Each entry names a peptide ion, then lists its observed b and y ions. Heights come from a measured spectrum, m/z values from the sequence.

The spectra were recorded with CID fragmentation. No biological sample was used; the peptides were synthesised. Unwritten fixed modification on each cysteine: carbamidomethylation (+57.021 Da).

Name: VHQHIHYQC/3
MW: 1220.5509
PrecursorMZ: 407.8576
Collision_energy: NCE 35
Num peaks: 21
179.048 19 y1
237.135 5 b2
251.630 3 b4++
304.118 1 y4++
307.107 1 y2
308.172 2 b5++
360.660 1 y5++
365.193 1 b3
376.701 14 b6++
429.190 1 y6++
458.233 10 b7++
470.170 1 y3
493.219 3 y7++
502.252 2 b4
522.262 100 b8++
561.749 5 y8++
607.229 1 y4
615.336 1 b5
720.313 1 y5
752.395 1 b6
915.458 1 b7

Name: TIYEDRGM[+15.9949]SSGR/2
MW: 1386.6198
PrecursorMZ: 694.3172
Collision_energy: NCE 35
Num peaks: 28
215.139 5 b2
232.140 3 y2
319.172 8 y3
378.202 4 b3
383.685 100 y7++
389.690 1 b6++
406.204 11 y4
418.201 1 b7++
441.198 40 y8++
505.720 3 y9++
507.245 6 b4
535.235 1 b9++
553.240 2 y5
578.751 14 b10++
587.251 8 y10++
610.261 18 y6
622.272 11 b5
643.793 7 y11++
766.362 12 y7
778.373 13 b6
835.394 3 b7
881.389 1 y8
982.430 8 b8
1010.432 1 y9
1069.462 2 b9
1156.494 19 b10
1173.495 1 y10
1213.515 5 b11

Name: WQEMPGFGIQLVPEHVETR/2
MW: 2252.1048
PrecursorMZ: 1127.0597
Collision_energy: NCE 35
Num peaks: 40
315.145 1 b2
405.209 1 y3
444.188 4 b3
504.278 1 y4
540.296 1 y9++
575.228 3 b4
604.325 1 y10++
641.337 8 y5
672.281 1 b5
689.378 1 y12++
729.302 1 b6
770.379 1 y6
839.949 18 y15++
867.432 100 y7
875.424 1 b15++
876.371 2 b7
905.469 9 y16++
933.392 1 b8
966.500 13 y8
969.991 3 y17++
989.480 1 b17++
1040.004 1 b18++
1046.476 6 b9
1079.584 8 y9
1174.535 2 b10
1207.643 11 y10
1287.619 4 b11
1320.727 3 y11
1377.749 9 y12
1386.688 27 b12
1483.740 1 b13
1524.817 2 y13
1581.838 2 y14
1612.783 1 b14
1678.891 22 y15
1749.842 2 b15
1809.932 1 y16
1848.910 2 b16
1938.974 1 y17
1977.953 2 b17

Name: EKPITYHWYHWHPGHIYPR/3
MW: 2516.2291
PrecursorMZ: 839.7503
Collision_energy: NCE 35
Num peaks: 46
258.145 2 b2
272.172 3 y2
285.168 1 b5++
343.193 4 y5++
355.198 1 b3
371.703 2 y6++
420.230 18 y7++
435.229 13 b7++
435.235 13 y3
468.282 2 b4
488.759 12 y8++
528.269 1 b8++
548.319 10 y4
569.329 7 b5
581.799 21 y9++
609.801 1 b9++
650.328 23 y10++
678.330 4 b10++
685.378 13 y5
731.860 35 y11++
732.393 35 b6
742.399 17 y6
771.370 4 b11++
824.900 45 y12++
839.452 18 y7
869.452 3 b7
888.426 3 b13++
893.429 90 y13++
916.936 2 b14++
974.961 64 y14++
976.511 48 y8
985.466 3 b15++
1025.485 100 y15++
1042.008 7 b16++
1055.531 3 b8
1082.027 20 y16++
1162.590 9 y9
1172.066 5 b18++
1194.600 1 y18++
1218.594 4 b9
1299.649 4 y10
1355.653 4 b10
1462.713 2 y11
1541.732 3 b11
1648.792 1 y12
1678.791 1 b12

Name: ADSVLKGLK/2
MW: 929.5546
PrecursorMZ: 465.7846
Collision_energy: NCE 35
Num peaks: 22
147.113 3 y1
187.071 8 b2
223.160 1 y4++
260.197 1 y2
274.103 5 b3
279.702 1 y5++
317.218 12 y3
329.237 1 y6++
336.190 1 b7++
372.753 100 y7++
373.172 100 b4
392.732 1 b8++
430.266 21 y8++
445.313 11 y4
486.256 3 b5
558.397 38 y5
614.351 1 b6
657.466 11 y6
671.372 1 b7
744.498 23 y7
784.456 11 b8
859.525 2 y8